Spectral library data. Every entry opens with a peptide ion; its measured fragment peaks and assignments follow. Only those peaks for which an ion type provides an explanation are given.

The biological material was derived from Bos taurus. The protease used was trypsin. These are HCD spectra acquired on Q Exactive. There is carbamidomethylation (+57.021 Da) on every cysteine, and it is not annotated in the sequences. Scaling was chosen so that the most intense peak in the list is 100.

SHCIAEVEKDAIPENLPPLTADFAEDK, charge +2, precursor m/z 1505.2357
225.098 18 b2+
262.140 5 y2+
308.198 5 LPP internal
341.146 5 PEN internal
385.129 31 b3+
462.220 7 y4+
498.207 14 b4+
569.252 16 b5+
595.308 15 PPLTAD internal
609.290 18 y5+
680.289 4 b6-H2O+
698.292 30 b6+
724.313 12 y6+
769.364 5 a7+
795.350 14 y7+
797.361 31 b7+
896.390 14 y8+
926.407 19 b8+
1048.545 6 b19-H2O++
1054.500 6 b9+
1106.536 18 y10+
1151.523 5 b10-H2O+
1169.531 14 b10+
1185.583 12 y11-H2O+
1203.591 100 y11+
1212.564 4 a11+
1240.561 36 b11+
1316.670 9 y12+
1325.657 9 a12+
1336.633 4 b12-NH3+
1353.651 73 b12+
1430.720 5 y13+
1496.714 8 precursor-NH3++
1579.734 4 b14+
1656.815 67 y15+
1693.799 5 b15+
1769.879 5 y16+
1806.864 32 b16+
1840.919 6 y17+
1903.925 5 b17+
1955.960 5 y18+
2213.072 5 y20+
ID confidence: 0.99

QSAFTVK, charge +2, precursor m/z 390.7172
60.045 8 imm(S)
72.082 52 imm(V)
74.061 9 imm(T)
84.045 43 imm(Q-NH3)
84.082 65 imm(K-NH3)
101.072 24 a1+
120.081 100 imm(F)
129.103 50 y1-H2O+
130.087 53 y1-NH3+
147.113 77 y1+
188.103 4 a2+
198.088 13 b2-H2O+
199.071 7 b2-NH3+
246.182 25 y2+
269.125 8 b3-H2O+
302.150 6 AFT-H2O internal
320.162 4 AFT internal
347.229 29 y3+
381.712 20 precursor-H2O++
416.196 9 b4-H2O+
476.285 3 y4-H2O+
494.299 17 y4+
517.242 4 b5-H2O+
565.334 11 y5+
652.369 5 y6+
ID confidence: 0.99

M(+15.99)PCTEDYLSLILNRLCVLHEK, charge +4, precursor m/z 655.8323
258.145 26 y2-H2O+
276.155 25 y2+
314.207 17 LSL internal
413.214 36 y3+
506.156 11 CTED internal
526.298 19 y4+
584.812 25 y9++
603.206 31 PCTED internal
635.211 14 b5+
641.358 87 y10++
686.247 30 b6-CH4SO+
697.904 69 y11++
698.403 77 y11++ isotope
732.231 19 b6-H2O+
750.248 78 b6+
754.442 33 y12++
754.939 36 y12++ isotope
785.405 12 y6+
797.960 100 y13++
849.312 20 b7-CH4SO+
885.314 13 a7+
913.302 49 b7+
1095.418 20 b9-H2O+
ID confidence: 0.99

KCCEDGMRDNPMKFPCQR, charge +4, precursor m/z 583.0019
175.119 20 y1+
272.107 5 b2-NH3+
280.634 23 y4++
303.177 6 y2+
446.186 6 y3-NH3+
463.209 18 y3+
543.235 8 y4-NH3+
560.261 100 y4+
576.714 7 b9++
625.222 11 b10-NH3++
633.738 45 b10++
682.266 6 b11++
707.330 41 y5+
734.301 4 y17+++
747.784 6 b12++
835.424 24 y6+
876.393 5 y14++
ID confidence: 0.99

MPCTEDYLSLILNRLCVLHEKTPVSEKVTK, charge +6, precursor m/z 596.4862
248.161 26 y2+
258.091 24 PC internal
267.109 12 HE internal
314.209 10 LSL internal
341.128 9 PCT-H2O internal
347.229 16 y3+
359.140 15 PCT internal
389.131 13 b3+
475.325 14 y4+
488.184 21 PCTE internal
490.181 11 b4+
506.153 10 CTED internal
541.298 12 PVSEK internal
603.209 41 PCTED internal
619.222 11 b5+
682.880 13 y12-H2O++
691.399 45 y6+
691.889 15 y12++
713.397 13 y18+++
734.249 100 b6+
739.417 12 y13-H2O++
751.092 45 y19+++
766.274 12 PCTEDY internal
788.790 42 y20+++
855.490 9 y22+++
869.322 16 a7+
869.506 37 y8-H2O+
879.302 11 b7-H2O+
887.519 41 y8+
897.313 53 b7+
988.565 13 y9+
1116.668 10 y10+
ID confidence: 0.99

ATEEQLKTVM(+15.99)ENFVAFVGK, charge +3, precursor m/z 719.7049
155.082 35 b2-H2O+
173.093 35 b2+
186.124 12 y2-H2O+
203.103 10 TE-CO internal
204.135 100 y2+
213.087 13 TE-H2O internal
231.098 26 TE internal
241.082 19 EE-H2O internal
242.185 12 LK internal
259.093 11 EE internal
284.124 39 b3-H2O+
303.203 45 y3+
318.181 18 FVA internal
369.142 16 EEQ-H2O internal
387.151 18 EEQ internal
450.271 36 y4+
521.310 59 y5+
620.376 44 y6+
767.450 16 y7+
783.389 16 b7-NH3+
881.499 14 y8+
1010.538 19 y9+
ID confidence: 0.99